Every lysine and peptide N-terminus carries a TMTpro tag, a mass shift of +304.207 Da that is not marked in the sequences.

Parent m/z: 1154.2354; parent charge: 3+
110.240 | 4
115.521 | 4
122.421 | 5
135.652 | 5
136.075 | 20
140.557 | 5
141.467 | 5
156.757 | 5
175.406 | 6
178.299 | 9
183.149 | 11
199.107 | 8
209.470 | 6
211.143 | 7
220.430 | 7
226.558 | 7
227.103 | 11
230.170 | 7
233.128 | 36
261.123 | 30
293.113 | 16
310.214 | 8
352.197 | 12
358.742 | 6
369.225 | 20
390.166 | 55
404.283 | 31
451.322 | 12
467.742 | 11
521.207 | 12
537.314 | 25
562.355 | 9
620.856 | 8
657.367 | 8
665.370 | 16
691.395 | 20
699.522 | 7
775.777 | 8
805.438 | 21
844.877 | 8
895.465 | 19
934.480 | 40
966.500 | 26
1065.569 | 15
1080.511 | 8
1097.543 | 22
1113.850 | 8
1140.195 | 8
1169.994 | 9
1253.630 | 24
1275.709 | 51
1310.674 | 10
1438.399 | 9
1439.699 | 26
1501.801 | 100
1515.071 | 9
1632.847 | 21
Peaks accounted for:
y3 +PPR: 369.225
y5 +PA: 537.314
y6 +Q: 665.370
y8 +TE: 895.465
y9 +A: 966.500
y10 +V: 1065.569
y12 +PI: 1275.709
y14 +PE: 1501.801
y15 +M: 1632.847
b1 +V: 404.283
b3 +SA: 562.355
b4 +E: 691.395
b5 +N: 805.438
b6 +E: 934.480
b7 +Y: 1097.543
b9 +GV: 1253.630
b11 +GE: 1439.699
y3-NH3: 352.197
b7-NH3: 1080.511
int. PI-CO: 183.149
int. EP-CO: 199.107
int. PI: 211.143
int. EP: 227.103
int. PY-CO: 233.128
int. PY: 261.123
int. EY: 293.113
int. PIV: 310.214
int. EPY: 390.166
int. PYEM: 521.207
imm. Y: 136.075
Likeliest peptide: VSAENEYGVGEPYEMPEPIVATEQPAPPR
Probability correct: 99%
Molecular formula: C147[13C]7H235N35[15N]2O51S | Monoisotopic mass: 3459.6829 Da | Precursor error: +0.4 ppm | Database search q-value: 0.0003 | Organism: Mus musculus | Precursor neutral mass: 3459.684 Da | Order not shown by the fragments: S2-A3, G8-V9, G10-E11, P12-E14, P16-E17, P18-I19, T22-E23, P25-A26, P27-R29

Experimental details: The sample analysed here came from Mus musculus. Sample details: strain: C57BL/6J; genotype: wild type; mixed in run: ages 6, 15, 24 and 30 months. enzyme=trypsin. Acquired on Orbitrap Fusion Lumos.